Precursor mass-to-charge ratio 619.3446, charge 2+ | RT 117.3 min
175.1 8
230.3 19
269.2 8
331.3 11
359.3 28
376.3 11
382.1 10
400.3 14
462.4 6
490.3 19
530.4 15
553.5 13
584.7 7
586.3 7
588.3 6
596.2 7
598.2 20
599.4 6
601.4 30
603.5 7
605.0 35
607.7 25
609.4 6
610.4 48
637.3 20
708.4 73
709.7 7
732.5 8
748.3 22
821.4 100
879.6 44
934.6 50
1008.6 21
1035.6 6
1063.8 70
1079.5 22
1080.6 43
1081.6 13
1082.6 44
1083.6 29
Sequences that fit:
  [TMT6plex]-EMFAILER	secure, 99%
Precursor mass error: +0.6 ppm | Backbone bonds with an ion: 7 of 7 | Species: Paratrimastix pyriformis | Observed mass: 1236.675 Da
Peak identities:
- 175.1: y1
- 331.3: a1
- 359.3: b1
- 400.3: y3-NH3
- 462.4: a2
- 490.3: b2
- 530.4: y4
- 601.4: y5
- 609.4: a3
- 610.4: precursor-H2O++
- 637.3: b3
- 708.4: b4
- 821.4: b5
- 879.6: y7
- 934.6: b6
- 1035.6: a7
- 1063.8: b7

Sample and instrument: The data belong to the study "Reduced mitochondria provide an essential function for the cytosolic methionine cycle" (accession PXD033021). The sample originates from Paratrimastix pyriformis. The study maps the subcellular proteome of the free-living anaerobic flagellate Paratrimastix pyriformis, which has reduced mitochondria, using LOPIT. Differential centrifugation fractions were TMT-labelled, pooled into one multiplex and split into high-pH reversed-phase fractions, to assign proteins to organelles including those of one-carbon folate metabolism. Conditions of this sample: material: cells; tmt channels: differential centrifugation subcellular fractions (LOPIT). Proteins were digested with trypsin. How were the spectra acquired? On Orbitrap Fusion, using CID. Expect fragment mass errors of up to 0.5 m/z.